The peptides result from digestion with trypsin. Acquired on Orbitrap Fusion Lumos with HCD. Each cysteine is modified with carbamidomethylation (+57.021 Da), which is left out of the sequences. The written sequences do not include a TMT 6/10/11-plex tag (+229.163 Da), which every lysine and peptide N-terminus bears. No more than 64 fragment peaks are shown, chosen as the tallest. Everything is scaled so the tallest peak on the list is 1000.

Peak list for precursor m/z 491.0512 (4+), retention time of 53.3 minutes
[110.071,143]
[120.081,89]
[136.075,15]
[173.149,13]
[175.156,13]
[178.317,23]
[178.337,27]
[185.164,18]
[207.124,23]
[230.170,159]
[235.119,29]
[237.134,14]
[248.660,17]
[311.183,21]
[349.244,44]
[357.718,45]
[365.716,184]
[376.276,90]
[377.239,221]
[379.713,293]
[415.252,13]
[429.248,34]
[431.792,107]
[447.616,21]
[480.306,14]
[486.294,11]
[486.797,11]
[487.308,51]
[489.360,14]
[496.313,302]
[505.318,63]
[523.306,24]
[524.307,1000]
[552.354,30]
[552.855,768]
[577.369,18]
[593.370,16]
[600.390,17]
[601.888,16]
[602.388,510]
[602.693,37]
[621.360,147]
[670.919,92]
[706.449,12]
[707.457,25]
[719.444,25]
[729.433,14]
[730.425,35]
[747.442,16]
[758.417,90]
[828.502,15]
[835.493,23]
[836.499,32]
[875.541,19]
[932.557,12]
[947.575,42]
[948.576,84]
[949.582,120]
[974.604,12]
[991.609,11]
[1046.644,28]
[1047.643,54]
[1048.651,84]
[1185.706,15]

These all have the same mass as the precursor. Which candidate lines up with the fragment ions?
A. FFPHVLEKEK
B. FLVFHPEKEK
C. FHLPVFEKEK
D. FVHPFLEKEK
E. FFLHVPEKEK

A - FFPHVLEKEK. b and y ions that find a matching peak: 16 for A, 7 for B, 7 for C, 9 for D and 9 for E.

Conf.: 99%
Peak assignments: 110.071 imm. H; 120.081 imm. F; 207.124 int. PH-CO; 230.170 intact tag; 235.119 int. PH; 237.134 int. HV; 349.244 a1; 376.276 y1; 377.239 b1; 379.713 b4++; 429.248 b5++; 431.792 y3++; 447.616 y7+++; 486.294 b8+++; 486.797 prec-NH3++++; 487.308 y2-H2O; 496.313 y4++; 505.318 y2; 524.307 b2; 552.855 y5++; 593.370 a3; 600.390 int. LEK; 602.388 y6++; 621.360 b3; 670.919 y7++; 719.444 y8++; 729.433 int. LEKE; 730.425 a4; 758.417 b4